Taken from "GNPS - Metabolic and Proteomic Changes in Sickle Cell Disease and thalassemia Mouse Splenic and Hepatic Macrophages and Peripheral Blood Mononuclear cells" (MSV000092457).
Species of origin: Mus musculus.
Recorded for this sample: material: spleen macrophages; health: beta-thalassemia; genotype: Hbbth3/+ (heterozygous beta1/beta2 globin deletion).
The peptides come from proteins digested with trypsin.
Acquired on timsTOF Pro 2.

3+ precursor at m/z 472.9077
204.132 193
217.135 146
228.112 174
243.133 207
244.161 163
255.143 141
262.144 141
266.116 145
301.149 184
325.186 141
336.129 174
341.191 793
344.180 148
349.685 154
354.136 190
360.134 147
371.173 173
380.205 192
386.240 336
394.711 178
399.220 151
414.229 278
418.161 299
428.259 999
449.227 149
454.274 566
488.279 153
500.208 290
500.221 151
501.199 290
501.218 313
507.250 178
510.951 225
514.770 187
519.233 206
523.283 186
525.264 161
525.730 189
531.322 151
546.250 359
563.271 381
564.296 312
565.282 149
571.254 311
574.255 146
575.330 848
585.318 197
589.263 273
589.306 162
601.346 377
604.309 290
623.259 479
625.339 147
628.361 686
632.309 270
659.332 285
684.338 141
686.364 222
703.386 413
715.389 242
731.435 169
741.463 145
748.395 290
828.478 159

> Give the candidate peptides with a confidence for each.
1) QM[Oxidation]LEALNFLHGK - probable

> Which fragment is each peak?
204.132: y2, 341.191: y3, 454.274: y4, 601.346: y5, 715.389: y6, 828.478: y7, 514.770: y9++, 589.263: b5, 349.685: y6-NH3++, 325.186: b3-CH4SO, 371.173: b3-H2O, 500.221: b4-H2O, 501.199: b4-NH3, 525.264: b5-CH4SO, 571.254: b5-H2O, 684.338: b6-H2O

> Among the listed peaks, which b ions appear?
b5.

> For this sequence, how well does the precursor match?
-15.4 ppm, based on a calculated m/z of 472.9150.

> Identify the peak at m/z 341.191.
The ion y3 gives the peak at m/z 341.191; it corresponds to the last 3 residues (HGK), charge 1+.

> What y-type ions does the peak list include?
y2, y3, y4, y5, y6, y7 and y9.